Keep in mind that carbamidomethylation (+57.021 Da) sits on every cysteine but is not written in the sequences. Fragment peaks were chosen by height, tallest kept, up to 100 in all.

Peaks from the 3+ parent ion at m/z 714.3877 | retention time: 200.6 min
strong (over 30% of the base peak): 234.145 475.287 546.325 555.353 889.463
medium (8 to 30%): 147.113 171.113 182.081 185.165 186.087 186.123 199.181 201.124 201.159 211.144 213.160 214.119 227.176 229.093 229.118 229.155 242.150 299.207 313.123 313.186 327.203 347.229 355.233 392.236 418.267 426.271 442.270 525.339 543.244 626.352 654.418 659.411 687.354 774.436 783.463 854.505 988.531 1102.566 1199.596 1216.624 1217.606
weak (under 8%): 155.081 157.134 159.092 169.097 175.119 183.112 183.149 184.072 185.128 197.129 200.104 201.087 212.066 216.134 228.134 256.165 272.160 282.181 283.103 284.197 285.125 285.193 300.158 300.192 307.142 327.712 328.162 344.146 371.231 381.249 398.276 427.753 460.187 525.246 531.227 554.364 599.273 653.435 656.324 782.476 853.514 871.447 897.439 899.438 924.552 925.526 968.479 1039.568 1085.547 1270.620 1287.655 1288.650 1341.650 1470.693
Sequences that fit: unidentified
Observed mass: 2140.141 Da

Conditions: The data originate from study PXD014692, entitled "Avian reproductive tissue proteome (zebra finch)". The origin of the sample is Taeniopygia guttata. The protease here was trypsin. Spectra were acquired by HCD fragmentation; the instrument was Q Exactive.